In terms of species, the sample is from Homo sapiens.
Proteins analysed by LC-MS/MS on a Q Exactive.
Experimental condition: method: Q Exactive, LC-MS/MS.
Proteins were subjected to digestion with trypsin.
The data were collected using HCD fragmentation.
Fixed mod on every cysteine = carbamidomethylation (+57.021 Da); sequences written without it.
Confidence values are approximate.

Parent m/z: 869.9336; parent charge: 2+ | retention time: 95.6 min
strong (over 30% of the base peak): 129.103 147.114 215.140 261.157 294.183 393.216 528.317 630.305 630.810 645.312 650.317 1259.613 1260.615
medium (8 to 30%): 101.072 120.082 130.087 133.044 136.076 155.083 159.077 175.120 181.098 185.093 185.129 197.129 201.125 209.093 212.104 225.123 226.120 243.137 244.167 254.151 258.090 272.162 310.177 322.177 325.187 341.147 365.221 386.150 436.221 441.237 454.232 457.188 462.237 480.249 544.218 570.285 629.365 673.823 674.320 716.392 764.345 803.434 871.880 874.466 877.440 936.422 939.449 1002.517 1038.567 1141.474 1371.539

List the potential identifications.
(pyro)-QPLASPCQASSTPGLNK
Match probability: 99%

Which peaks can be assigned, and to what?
{"y1": 147.11, "y2": 261.16, "y5": 528.32, "y6": 629.37, "y7": 716.39, "y8": 803.43, "y9": 874.47, "y10": 1002.52, "y12": 1259.61, "y12++": 630.31, "y13++": 673.82, "b2": 209.09, "b3": 322.18, "b4": 393.22, "b5": 480.25, "b9": 936.42, "y1-H2O": 129.10, "y1-NH3": 130.09, "b5-H2O": 462.24, "a2": 181.10, "a3": 294.18, "a4": 365.22, "internal LAS-H2O": 254.15, "internal LAS": 272.16, "internal PCQ": 386.15, "internal PCQA": 457.19, "internal PCQAS": 544.22, "Q immonium": 101.07, "C(cam) immonium": 133.04, "y12++ iso1": 630.81, "y13++ iso1": 674.32, "y12 iso1": 1260.62}

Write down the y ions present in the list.
y1, y2, y5, y6, y7, y8, y9, y10, y12 and y13.

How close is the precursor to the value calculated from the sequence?
Using the theoretical m/z of 869.9251, one obtains an error of +9.8 ppm.

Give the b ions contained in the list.
b2, b3, b4, b5 and b9.